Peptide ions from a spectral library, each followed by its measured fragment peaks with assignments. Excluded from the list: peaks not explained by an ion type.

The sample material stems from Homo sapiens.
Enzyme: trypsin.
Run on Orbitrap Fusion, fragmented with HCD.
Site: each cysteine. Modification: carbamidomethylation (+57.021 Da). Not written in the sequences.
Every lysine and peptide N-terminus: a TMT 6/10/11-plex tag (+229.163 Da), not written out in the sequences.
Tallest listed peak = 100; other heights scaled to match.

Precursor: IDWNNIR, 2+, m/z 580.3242
158.092 15 y1-NH3
159.092 14 immonium W
175.118 72 y1
230.169 100 tag ion
271.177 7 y2-NH3
288.202 11 y2
315.258 21 a1
343.252 31 b1
385.218 8 y3-NH3
416.157 4 DWN internal
458.280 57 b2
499.262 11 y4-NH3
516.284 4 y4
616.368 5 a3
644.362 15 b3
702.364 68 y5
758.401 32 b4
844.454 9 a5
855.422 6 b5-NH3
872.441 27 b5
Probability correct: 99%

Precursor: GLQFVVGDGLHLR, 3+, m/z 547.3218
120.081 97 immonium F
175.119 22 y1
213.134 5 y3++
230.170 24 tag ion
251.149 6 LH internal
287.191 7 b1
288.203 7 y2
298.187 5 y5++
384.214 4 y7++
400.275 25 b2
408.236 7 y3-NH3
421.255 4 GLHL internal
425.262 10 y3
500.339 9 a3
528.333 100 b3
595.368 39 y5
647.408 22 a4
675.401 76 b4
710.390 9 y6
746.477 5 a5
750.396 5 y7-NH3
767.416 48 y7
774.474 17 b5
866.481 40 y8
965.552 4 y9
Probability correct: 99%